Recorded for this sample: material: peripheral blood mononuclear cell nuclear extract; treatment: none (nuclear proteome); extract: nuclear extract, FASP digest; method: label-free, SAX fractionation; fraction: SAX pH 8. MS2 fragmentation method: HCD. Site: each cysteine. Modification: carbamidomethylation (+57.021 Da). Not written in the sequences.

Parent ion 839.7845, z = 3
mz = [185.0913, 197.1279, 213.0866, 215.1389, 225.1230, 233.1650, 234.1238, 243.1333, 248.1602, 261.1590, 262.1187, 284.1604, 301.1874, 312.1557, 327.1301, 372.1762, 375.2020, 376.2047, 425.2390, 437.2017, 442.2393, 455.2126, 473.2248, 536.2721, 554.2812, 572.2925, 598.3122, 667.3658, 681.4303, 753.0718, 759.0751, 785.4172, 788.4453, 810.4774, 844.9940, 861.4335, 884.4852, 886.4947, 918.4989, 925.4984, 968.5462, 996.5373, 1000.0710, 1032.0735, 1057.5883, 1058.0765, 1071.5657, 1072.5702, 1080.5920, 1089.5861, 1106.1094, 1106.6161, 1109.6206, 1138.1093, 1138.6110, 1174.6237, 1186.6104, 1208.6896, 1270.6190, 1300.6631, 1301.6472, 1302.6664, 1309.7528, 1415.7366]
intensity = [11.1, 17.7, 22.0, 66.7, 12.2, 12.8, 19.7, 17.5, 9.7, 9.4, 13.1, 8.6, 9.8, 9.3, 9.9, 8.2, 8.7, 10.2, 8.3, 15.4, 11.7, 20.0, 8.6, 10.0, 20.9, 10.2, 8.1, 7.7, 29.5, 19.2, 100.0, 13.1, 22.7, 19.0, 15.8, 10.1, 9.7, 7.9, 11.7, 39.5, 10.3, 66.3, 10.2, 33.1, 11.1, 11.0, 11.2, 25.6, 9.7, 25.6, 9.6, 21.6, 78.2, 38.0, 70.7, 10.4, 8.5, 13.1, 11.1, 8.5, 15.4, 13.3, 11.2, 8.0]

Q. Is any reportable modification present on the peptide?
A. Reportable modification: yes; oxidation on M8.

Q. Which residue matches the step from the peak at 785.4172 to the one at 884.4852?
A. Spacing 99.0680 -> valine (V), residue mass 99.0684.

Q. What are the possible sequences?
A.
1. EIPDGGLM[+15.9949]LPLREPVVTLEGHTK: 99%

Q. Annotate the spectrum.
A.
- y2, 248.1602
- y4, 442.2393
- y7, 785.4172
- y8, 884.4852
- y10, 1080.5920
- y14++, 788.4453
- y15++, 844.9940
- y16++, 918.4989
- y19++, 1032.0735
- y20++, 1089.5861
- y21++, 1138.1093
- y21+++, 759.0751
- b2, 243.1333
- b4, 455.2126
- y19-CH4SO++, 1000.0710
- y20-CH4SO++, 1057.5883
- y21-CH4SO++, 1106.1094
- b2-H2O, 225.1230
- b4-H2O, 437.2017
- b20-H2O++, 1058.0765
- a2, 215.1389
- PDGG internal, 327.1301
- EPVV internal, 425.2390
- y21-CH4SO++ M+1, 1106.6161
- y21++ M+1, 1138.6110